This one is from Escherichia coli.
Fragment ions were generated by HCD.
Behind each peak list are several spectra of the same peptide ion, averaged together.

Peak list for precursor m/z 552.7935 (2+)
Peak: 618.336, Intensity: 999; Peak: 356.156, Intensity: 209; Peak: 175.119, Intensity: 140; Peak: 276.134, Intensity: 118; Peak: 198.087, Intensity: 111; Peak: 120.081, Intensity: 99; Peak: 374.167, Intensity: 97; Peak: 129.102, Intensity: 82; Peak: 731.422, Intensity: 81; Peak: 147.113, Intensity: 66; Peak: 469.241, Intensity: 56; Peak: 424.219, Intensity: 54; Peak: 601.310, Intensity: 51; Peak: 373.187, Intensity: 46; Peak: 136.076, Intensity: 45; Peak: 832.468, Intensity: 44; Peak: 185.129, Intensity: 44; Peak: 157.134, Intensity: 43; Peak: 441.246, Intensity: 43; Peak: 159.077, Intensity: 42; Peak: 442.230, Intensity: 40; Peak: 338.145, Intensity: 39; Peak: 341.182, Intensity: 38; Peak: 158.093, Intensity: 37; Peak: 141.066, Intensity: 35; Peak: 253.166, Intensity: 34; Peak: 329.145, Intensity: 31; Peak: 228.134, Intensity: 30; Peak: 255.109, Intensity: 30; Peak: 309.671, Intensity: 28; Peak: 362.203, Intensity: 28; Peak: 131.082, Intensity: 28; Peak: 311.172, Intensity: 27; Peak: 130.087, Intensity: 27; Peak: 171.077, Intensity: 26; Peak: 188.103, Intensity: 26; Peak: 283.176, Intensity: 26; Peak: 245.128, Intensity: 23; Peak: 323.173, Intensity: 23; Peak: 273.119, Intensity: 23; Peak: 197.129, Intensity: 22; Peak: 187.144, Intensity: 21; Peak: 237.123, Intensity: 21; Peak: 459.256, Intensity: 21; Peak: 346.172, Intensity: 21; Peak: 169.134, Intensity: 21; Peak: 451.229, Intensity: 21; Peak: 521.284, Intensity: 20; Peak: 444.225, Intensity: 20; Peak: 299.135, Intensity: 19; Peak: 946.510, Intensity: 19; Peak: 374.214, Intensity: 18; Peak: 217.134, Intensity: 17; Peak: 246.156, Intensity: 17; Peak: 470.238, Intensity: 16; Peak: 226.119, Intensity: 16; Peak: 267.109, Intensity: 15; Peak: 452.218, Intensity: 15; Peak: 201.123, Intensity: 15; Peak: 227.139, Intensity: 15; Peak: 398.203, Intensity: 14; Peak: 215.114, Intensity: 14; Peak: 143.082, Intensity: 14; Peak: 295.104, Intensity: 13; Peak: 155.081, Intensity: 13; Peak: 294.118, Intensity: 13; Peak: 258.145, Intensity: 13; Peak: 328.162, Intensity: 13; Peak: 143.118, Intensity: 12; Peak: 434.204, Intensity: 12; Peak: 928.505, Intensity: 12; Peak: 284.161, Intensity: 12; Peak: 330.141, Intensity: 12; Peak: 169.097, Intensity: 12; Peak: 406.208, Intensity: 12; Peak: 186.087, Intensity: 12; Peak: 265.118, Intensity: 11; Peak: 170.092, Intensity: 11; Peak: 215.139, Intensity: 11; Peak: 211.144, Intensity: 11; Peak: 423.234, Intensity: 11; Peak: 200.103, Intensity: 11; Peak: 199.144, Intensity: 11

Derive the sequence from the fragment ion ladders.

With m/z 552.7935 and charge 2+, the precursor has a neutral mass of 1103.572 Da.

y series, C-terminal residue first, counted from water plus a proton (19.018):
y1 175.119: +156.101 = R
y2 246.156: +71.037 = A
y3 374.214: +128.058 = Q
y4 521.284: +147.070 = F
y5 618.336: +97.052 = P
y6 731.422: +113.086 = L/I
y7 832.468: +101.046 = T
y8 946.510: +114.042 = N
What is left from the last y ion to MH+: 158.07 = possibly A + S, or G + T (order not shown)

b ions: N-terminus first, starting mass one proton (1.007):
b2 159.077: +158.070 = possibly A + S, or G + T (order not shown)
b3 273.119: +114.042 = N
b4 374.167: +101.048 = T

Result: [gap 158.070]NTLPFQAR, incomplete where a mass is shown. Mass does not tell L from I, so L stands for either.

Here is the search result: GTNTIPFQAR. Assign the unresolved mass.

158.070 Da is GT, whose residues add up to 158.069.
Calculated mass 1103.572 Da; observed 1103.572 Da.

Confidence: 0.99
Assignments: 120.081 is Imm-F; 131.082 is a2; 141.066 is b2-H2O; 158.093 is y1-NH3; 159.077 is b2; 175.119 is y1; 187.144 is TI-CO internal; 197.129 is TI-H2O internal; 200.103 is QA internal; 211.144 is IP internal; 215.139 is TI internal; 217.134 is PF-CO internal; 245.128 is PF internal; 246.156 is y2; 255.109 is b3-H2O; 273.119 is b3; 276.134 is FQ internal; 309.671 is y5++; 346.172 is a4; 356.156 is b4-H2O; 373.187 is PFQ internal; 374.167 is b4; 374.214 is y3; 444.225 is PFQA internal; 459.256 is TIPF internal; 469.241 is b5-H2O; 470.238 is b5-H2O isotope; 521.284 is y4; 601.310 is y5-NH3; 618.336 is y5; 731.422 is y6; 832.468 is y7; 928.505 is y8-H2O; 946.510 is y8